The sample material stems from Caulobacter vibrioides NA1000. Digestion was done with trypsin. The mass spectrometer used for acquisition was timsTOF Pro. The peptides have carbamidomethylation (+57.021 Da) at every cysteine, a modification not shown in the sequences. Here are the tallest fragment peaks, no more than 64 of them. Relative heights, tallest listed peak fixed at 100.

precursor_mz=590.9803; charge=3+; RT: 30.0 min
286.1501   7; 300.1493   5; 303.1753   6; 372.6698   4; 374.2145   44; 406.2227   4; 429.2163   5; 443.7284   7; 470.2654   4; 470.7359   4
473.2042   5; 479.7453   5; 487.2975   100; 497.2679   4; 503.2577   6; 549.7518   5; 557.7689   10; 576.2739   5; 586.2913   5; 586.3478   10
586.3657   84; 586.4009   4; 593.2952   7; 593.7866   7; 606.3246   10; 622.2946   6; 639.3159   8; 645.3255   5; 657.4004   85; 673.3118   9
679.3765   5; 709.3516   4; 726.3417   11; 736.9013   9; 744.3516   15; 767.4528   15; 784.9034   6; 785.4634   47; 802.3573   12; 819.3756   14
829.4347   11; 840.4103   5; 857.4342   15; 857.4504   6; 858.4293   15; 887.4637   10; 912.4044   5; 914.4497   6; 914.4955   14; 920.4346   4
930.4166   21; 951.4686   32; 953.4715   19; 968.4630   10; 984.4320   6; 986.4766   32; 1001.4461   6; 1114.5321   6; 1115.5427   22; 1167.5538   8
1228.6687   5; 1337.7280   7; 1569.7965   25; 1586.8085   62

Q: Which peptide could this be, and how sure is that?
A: AIDDKNSLEQAVIAQR, very strong

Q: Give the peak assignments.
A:
mz,ion
286.15,y2-NH3
303.18,y2
374.21,y3
429.22,b8++
470.27,y4-NH3
487.30,y4
557.77,b10++
586.37,y5
593.30,b11++
606.32,y11-NH3++
639.32,b6-H2O
657.40,y6
726.34,b7-H2O
744.35,b7
784.90,y14-H2O++
785.46,y7
829.43,a8
840.41,b8-NH3
857.43,b8
914.50,y8
968.46,b9-H2O
986.48,b9
1114.53,b10
1167.55,b11-H2O
1228.67,y11
1569.80,y14-NH3
1586.81,y14

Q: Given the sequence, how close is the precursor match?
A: Since the calculated m/z is 590.9830, the error works out to -4.6 ppm.

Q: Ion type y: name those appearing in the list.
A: y2, y3, y4, y5, y6, y7, y8, y11 and y14.

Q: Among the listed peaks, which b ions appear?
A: b7, b8, b9, b10 and b11.